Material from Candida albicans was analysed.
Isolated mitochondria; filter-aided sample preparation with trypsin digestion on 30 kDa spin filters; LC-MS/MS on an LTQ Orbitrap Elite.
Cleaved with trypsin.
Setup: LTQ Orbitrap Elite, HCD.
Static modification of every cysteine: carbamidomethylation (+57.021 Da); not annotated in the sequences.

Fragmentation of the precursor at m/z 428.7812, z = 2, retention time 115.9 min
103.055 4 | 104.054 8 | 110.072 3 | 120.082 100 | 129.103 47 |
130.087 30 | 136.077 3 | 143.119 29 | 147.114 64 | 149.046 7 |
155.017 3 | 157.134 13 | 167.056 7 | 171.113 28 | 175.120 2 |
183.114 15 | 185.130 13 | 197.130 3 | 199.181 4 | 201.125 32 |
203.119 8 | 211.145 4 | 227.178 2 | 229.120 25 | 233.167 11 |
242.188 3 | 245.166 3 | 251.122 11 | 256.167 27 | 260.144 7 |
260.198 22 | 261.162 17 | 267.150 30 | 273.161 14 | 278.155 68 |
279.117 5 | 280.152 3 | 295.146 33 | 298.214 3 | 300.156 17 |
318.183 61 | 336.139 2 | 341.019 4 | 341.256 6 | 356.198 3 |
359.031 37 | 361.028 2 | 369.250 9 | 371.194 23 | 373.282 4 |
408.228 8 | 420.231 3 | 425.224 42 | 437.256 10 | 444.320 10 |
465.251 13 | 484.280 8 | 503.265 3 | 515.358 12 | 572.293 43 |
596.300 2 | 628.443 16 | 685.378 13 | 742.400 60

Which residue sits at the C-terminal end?
K (lysine).

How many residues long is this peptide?
8 residues long.

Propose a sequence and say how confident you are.
LDLAAILK
Probability correct: 0.99
Could also be: nothing close

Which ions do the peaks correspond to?
129.103 y1-H2O
130.087 y1-NH3
147.114 y1
201.125 a2
229.120 b2
242.188 y2-H2O
260.198 y2
373.282 y3
444.320 y4
484.280 b5
515.358 y5
628.443 y6
Likely also present: LGIFFMK, charge 2, m/z 428.25; its peaks: b2 171.113, y2 278.155, y3 425.224, y4 572.293, y5 685.378, y6 742.400